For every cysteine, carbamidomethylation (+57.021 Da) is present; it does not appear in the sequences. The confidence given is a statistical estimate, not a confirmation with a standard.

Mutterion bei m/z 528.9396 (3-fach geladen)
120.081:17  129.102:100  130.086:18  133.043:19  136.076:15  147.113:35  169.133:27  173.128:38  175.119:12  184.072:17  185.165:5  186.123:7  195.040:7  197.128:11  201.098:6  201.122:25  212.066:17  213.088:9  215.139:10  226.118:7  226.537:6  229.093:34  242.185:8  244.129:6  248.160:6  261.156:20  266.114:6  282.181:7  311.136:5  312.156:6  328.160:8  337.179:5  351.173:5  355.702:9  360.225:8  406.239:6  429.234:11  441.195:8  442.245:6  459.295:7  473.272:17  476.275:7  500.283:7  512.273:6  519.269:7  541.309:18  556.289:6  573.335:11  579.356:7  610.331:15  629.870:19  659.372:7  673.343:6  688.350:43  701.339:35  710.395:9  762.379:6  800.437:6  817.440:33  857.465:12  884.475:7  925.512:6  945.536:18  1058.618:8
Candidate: VRGEVCPVPDVETK
Certainty: 0.99
Modified residues: only the fixed ones; Calculated mass: 1583.7977 Da; Backbone bonds with an ion: 6 of 13; From protein: Redox protein, regulator of disulfide bond formation (Ferpe_0831, H9UBQ4); Residues: 12-25; Precursor neutral mass: 1583.797 Da; Termini: one end was not made by the enzyme
Fragment assignments: [(147.113, "y1"), (248.160, "y2"), (476.275, "y4"), (688.350, "y6"), (884.475, "y8"), (541.309, "b5"), (701.339, "b6"), (351.173, "b6 2+"), (129.102, "y1-H2O"), (130.086, "y1-NH3"), (120.081, "b2-NH3 2+"), (673.343, "a6"), (312.156, "internal VPD"), (441.195, "internal PDVE"), (133.043, "imm(C(cam))")]

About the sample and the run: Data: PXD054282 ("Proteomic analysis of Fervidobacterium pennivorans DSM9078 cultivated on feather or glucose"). The sample was sourced from Fervidobacterium pennivorans DSM 9078. The sample: strain: DSM 9078; genome: CP003260. Digestion of the proteins employed trypsin. Acquisition was done on Orbitrap Exploris 480.